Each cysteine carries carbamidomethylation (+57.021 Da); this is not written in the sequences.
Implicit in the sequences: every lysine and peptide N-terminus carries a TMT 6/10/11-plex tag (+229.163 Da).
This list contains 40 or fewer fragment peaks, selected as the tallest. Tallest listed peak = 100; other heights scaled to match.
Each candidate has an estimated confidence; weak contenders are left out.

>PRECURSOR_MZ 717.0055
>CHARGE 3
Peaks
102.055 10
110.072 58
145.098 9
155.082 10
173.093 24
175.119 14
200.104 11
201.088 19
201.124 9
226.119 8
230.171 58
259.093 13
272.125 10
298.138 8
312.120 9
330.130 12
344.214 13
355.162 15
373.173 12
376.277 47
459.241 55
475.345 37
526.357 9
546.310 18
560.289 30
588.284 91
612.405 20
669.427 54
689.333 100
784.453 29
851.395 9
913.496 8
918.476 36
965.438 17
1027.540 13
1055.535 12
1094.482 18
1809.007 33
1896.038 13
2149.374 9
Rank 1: TSQLGSDHENTEEVSMR [fairly confident]
Mass error: -0.4 ppm
Intensity explained: 27%
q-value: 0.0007
Taxon: Homo sapiens
Measured neutral mass: 2147.995 Da
Marked peaks:
* 102.055 = E immonium
* 110.072 = H immonium
* 175.119 = y1
* 230.171 = whole tag
* 546.310 = b3
* 851.395 = y7
* 918.476 = b7
* 965.438 = y8
* 1027.540 = a8
* 1055.535 = b8
* 1094.482 = y9

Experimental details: This one is from Homo sapiens. Conditions of this sample: strain: iPSC line with NKX2-1 GFP and SFTPC tdTomato reporters; material: iPSC-derived alveolar epithelial type 2 cells; genotype: doxycycline-inducible KRAS G12D in AAVS1; extract: whole proteome; tmt mix: doxycycline vs vehicle. Cleavage enzyme: trypsin. Tandem mass spectra were obtained on Q Exactive HF-X. Fragments with a clear isotope pattern were recalculated as singly charged ions.